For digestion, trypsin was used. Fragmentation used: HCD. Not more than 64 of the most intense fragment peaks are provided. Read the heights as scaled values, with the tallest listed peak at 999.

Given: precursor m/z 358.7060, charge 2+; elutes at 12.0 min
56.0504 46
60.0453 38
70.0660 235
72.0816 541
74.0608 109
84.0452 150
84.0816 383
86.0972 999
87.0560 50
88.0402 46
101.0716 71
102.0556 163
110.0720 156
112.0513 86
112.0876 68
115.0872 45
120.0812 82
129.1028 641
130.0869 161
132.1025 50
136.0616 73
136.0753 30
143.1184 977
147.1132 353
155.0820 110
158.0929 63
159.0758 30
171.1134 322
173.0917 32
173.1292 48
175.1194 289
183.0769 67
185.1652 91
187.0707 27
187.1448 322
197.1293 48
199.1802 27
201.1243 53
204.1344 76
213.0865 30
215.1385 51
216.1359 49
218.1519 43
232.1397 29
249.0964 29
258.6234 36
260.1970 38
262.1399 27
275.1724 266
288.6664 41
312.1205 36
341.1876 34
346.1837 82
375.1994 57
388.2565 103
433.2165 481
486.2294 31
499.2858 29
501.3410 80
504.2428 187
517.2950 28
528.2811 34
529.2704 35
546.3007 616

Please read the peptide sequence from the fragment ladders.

Precursor neutral mass is 715.397 Da (m/z 358.7060, charge state 2+).

y ions, from the C-terminus, starting at water plus a proton (19.018):
y1 175.1194: +156.1016 = R
y2 232.1397: +57.0203 = G
y3 346.1837: +114.0440 = N
y4 433.2165: +87.0328 = S
y5 546.3007: +113.0842 = L/I
From the last y ion to the whole peptide (MH+): 170.10 = a gap, perhaps A + V, or G + L/I

These steps get as far as [170.10 Da]LSNGR, leaving the gaps open. Mass does not tell L from I, so L stands for either.

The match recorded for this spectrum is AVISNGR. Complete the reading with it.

AV weighs 170.106, for the gap of 170.10.
Total: 715.398 Da calculated, 715.397 Da from the precursor.

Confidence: 98%
Peak identities:
* 60.0453 = immonium S
* 72.0816 = immonium V
* 86.0972 = immonium L/I
* 87.0560 = immonium N
* 112.0876 = immonium R-NH3
* 143.1184 = a2
* 158.0929 = y1-NH3
* 171.1134 = b2
* 173.1292 = internal-IS-CO
* 175.1194 = y1
* 201.1243 = internal-IS
* 232.1397 = y2
* 346.1837 = y3
* 433.2165 = y4
* 529.2704 = y5-NH3
* 546.3007 = y5